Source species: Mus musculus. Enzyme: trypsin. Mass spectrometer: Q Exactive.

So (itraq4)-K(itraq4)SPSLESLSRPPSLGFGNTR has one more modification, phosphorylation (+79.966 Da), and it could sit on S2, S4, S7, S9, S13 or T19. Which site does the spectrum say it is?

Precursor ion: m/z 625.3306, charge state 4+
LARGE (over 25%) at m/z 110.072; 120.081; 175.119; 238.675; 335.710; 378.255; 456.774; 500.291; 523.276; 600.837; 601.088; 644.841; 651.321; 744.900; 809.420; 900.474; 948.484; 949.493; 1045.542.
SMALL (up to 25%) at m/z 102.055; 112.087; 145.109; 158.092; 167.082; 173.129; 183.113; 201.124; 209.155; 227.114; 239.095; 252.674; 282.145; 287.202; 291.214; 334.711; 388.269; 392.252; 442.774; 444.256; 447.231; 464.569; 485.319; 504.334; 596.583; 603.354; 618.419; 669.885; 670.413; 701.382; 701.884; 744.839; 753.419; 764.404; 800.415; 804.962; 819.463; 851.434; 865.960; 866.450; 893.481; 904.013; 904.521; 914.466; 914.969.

When tested against b_2^2+ at 252.674 and b_2 at 504.334, the placement at S4 holds and the placement at S2 does not. The ion evidence from y_14^2+ at 744.900, y_15^2+ at 809.420 and y_16^2+ at 865.960 matches a modified S4 and not a modification on S7. Ion evidence (y_12^2+ at 644.841, y_14^2+ at 744.900 and y_15^2+ at 809.420) fits S4, not S9. The site is S4, and the peptide is written (itraq4)-K(itraq4)SPS(ph)LESLSRPPSLGFGNTR.

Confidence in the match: near certain
Annotation: 175.119 -> y_1, 447.231 -> y_4, 651.321 -> y_6, 764.404 -> y_7, 851.434 -> y_8, 948.484 -> y_9, 1045.542 -> y_10, 523.276 -> y_10^2+, 644.841 -> y_12^2+, 701.382 -> y_13^2+, 744.900 -> y_14^2+, 809.420 -> y_15^2+, 865.960 -> y_16^2+, 209.155 -> b_1^2+, 504.334 -> b_2, 252.674 -> b_2^2+, 158.092 -> y_1-NH3, 800.415 -> y_15-H2O^2+, 900.474 -> y_17-H3PO4^2+, 670.413 -> b_4-H3PO4, 335.710 -> b_4-H3PO4^2+, 392.252 -> b_5-H3PO4^2+, 456.774 -> b_6-H3PO4^2+, 500.291 -> b_7-H3PO4^2+, 904.013 -> b_15-H3PO4^2+, 600.837 -> precursor-H3PO4^4+, 173.129 -> SL-CO internal, 183.113 -> SL-H2O internal, 201.124 -> SL internal, 282.145 -> PPS internal, 444.256 -> SLSR internal, 102.055 -> immonium E, 112.087 -> immonium R-NH3, 120.081 -> immonium F, 145.109 -> cleaved tag, 601.088 -> precursor-H3PO4^4+ 13C, 701.884 -> y_13^2+ 13C, 904.521 -> b_15-H3PO4^2+ 13C, 949.493 -> y_9 13C